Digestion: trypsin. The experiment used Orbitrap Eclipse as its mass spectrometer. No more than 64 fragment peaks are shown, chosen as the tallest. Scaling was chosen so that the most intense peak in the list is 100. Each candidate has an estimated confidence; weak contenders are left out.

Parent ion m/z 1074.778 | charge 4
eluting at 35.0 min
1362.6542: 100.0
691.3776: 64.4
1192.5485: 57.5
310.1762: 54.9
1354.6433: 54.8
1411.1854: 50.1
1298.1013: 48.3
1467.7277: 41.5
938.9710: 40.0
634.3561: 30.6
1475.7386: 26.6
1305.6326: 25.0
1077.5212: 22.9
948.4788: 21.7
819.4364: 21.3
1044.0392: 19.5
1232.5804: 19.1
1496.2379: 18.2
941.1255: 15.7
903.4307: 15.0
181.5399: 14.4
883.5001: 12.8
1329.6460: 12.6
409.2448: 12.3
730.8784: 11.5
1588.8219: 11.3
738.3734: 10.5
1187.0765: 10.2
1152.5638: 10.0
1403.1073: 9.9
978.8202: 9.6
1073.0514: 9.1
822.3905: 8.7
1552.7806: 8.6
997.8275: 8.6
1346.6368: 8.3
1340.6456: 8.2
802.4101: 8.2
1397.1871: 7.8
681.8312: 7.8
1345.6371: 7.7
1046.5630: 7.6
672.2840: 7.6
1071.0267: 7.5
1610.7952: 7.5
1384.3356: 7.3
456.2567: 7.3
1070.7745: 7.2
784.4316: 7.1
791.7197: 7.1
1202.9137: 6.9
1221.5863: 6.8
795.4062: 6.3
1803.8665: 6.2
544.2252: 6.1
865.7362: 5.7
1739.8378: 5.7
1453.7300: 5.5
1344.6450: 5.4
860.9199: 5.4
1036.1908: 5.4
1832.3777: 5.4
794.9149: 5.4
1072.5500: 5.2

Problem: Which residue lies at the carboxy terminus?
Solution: Residue: lysine (K).

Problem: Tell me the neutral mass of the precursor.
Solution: That works out to 4295.083 Da: (m/z − 1.00728) × 4.

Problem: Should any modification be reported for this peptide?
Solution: Reportable modification: yes; carbamidomethylation on C20 and carbamidomethylation on C21.

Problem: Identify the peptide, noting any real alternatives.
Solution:
1. RIADISQVYTQNAEMRPLGC[Carbamidomethyl]C[Carbamidomethyl]MILIGIDEEQGPQVYK: almost certain

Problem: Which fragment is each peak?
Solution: y12 = 1362.6542 | y6 = 691.3776 | y10 = 1192.5485 | y2 = 310.1762 | b23++ = 1354.6433 | b24++ = 1411.1854 | b22++ = 1298.1013 | b25++ = 1467.7277 | b16++ = 938.9710 | y5 = 634.3561 | y13 = 1475.7386 | y11 = 1305.6326 | y9 = 1077.5212 | y8 = 948.4788 | y7 = 819.4364 | b18++ = 1044.0392 | b21++ = 1232.5804 | b26++ = 1496.2379 | b24+++ = 941.1255 | b23+++ = 903.4307 | b8 = 883.5001 | b35+++ = 1329.6460 | y3 = 409.2448 | b13++ = 730.8784 | y14 = 1588.8219 | y13++ = 738.3734 | b20++ = 1152.5638 | b25+++ = 978.8202 | b19++ isotope = 1073.0514 | b27++ = 1552.7806 | b26+++ = 997.8275 | y12-NH3 isotope = 1346.6368 | y7-NH3 = 802.4101 | y12++ = 681.8312 | y12-NH3 = 1345.6371 | b9 = 1046.5630 | b4 = 456.2567 | b7 = 784.4316 | b32+++ = 1221.5863 | b14++ = 795.4062 | b22+++ = 865.7362 | y12-H2O = 1344.6450 | b15++ = 860.9199 | y14++ = 794.9149 | b19++ = 1072.5500

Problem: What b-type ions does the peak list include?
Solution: b4, b7, b8, b9, b13, b14, b15, b16, b18, b19, b20, b21, b22, b23, b24, b25, b26, b27, b32 and b35.

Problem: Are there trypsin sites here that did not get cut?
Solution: Count: 1. Location: after R1.